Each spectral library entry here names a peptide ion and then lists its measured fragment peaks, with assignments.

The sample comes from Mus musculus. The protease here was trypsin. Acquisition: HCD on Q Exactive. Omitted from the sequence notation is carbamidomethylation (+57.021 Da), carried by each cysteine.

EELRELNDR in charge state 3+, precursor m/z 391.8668
84.045 343 <E-H2O immonium>
84.081 64
86.075 15
86.097 999 <L/I immonium>
87.056 33 <N immonium>
88.040 21 <D immonium>
91.781 12
101.071 45
102.055 281 <a(1)>
110.072 37
112.087 125 <R-NH3 immonium>
113.071 12
115.087 54
116.071 29
120.081 15
129.066 54
129.102 30
130.050 31
130.086 17
136.076 20
140.082 15
141.066 17
143.118 47
147.113 22
149.023 159
157.108 50 <y(1)-H2O>
158.056 14
158.092 47 <y(1)-NH3>
159.076 15
167.034 32
167.081 44
175.119 433 <y(1)>
175.135 12
185.103 56
187.072 12
187.144 13
195.076 90
197.129 40
201.123 157
213.087 82
215.139 21
229.118 34
230.078 14 <internal ND>
231.098 34 <a(2)>
241.081 84 <b(2)-H2O>
246.632 17
253.166 49
255.110 17
255.637 52 <b(4)-H2O++>
270.192 22 <internal LR>
273.118 34 <y(2)-NH3>
278.655 18
286.151 93 <internal RE>
290.146 141 <y(2)>
292.679 21
308.163 29
310.660 12
312.179 25
325.165 12
326.171 30
352.126 12
353.228 44
354.167 37 <b(3)-H2O>
360.202 15
368.713 15
369.214 20
370.137 33
371.241 26
375.189 13
376.495 13
381.225 13 <internal ELR-H2O>
383.701 41
384.196 41
387.162 69 <y(3)-NH3>
399.234 38 <internal ELR>
401.712 296 <y(6)++>
404.188 412 <y(3)>
415.157 86
443.218 47
449.249 83 <y(7)-H2O++>
449.744 48 <y(7)-NH3++>
458.254 287 <y(7)++>
482.272 19
492.256 14
496.254 15
504.767 13
510.267 222 <b(4)-H2O>
513.775 23 <y(8)-H2O++>
514.270 29
517.274 60 <y(4)>
522.776 66 <y(8)++>
556.301 101
611.314 132
621.298 15
628.303 58 <y(5)-H2O>
639.309 267 <b(5)-H2O>
646.314 54 <y(5)>
724.390 15
741.388 19
752.393 13 <b(6)-H2O>
P(correct): 0.99

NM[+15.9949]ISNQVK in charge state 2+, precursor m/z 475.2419
70.066 628
72.081 443 <V immonium>
74.061 228
84.045 241 <Q-NH3 immonium>
84.081 765 <K-NH3 immonium>
86.097 685 <L/I immonium>
87.056 231 <a(1)>
88.040 203
91.781 134
91.786 58
101.071 249 <Q immonium>
102.055 185
110.072 131
115.087 139
119.081 51
129.066 90
129.102 851 <y(1)-H2O>
130.065 169
130.086 545 <y(1)-NH3>
136.076 119
141.102 52
143.082 91
143.118 242
147.113 999 <y(1)>
153.066 117
159.079 49
159.092 124
169.097 72
169.133 50
170.092 457
171.077 59
171.112 76
173.092 88
175.119 236
181.060 718
182.068 155
183.113 64
183.149 54
185.092 115
187.145 118
197.129 62
198.087 217 <b(2)-CH4SO>
200.140 49
201.087 99
201.124 120
213.087 56
215.139 110
217.082 92
218.150 98
233.131 85
234.146 56
235.108 224
244.165 72
245.060 180 <b(2)-NH3>
246.181 199 <y(2)>
249.123 92
251.103 141
260.197 48
262.085 840 <b(2)>
266.149 89
269.124 53
272.172 57
277.119 63
311.170 78 <b(3)-CH4SO>
313.120 128
321.174 51
327.660 53
330.143 133 <internal SNQ>
332.195 58
351.662 58
352.197 75
357.212 65 <y(3)-NH3>
374.241 79 <y(3)>
386.223 89
398.620 49
409.707 65 <y(7)-NH3++>
413.723 135
417.209 84
426.215 515
429.210 64 <internal SNQV>
434.731 266
439.208 117
443.235 120
458.719 91
465.233 152
488.280 122 <y(4)>
541.266 55
544.235 129
575.315 798 <y(5)>
627.843 65
673.312 126
688.400 495 <y(6)>
730.318 82
738.382 63
773.347 52
801.352 76
802.336 56
838.389 49
904.983 51
986.895 52
P(correct): 0.99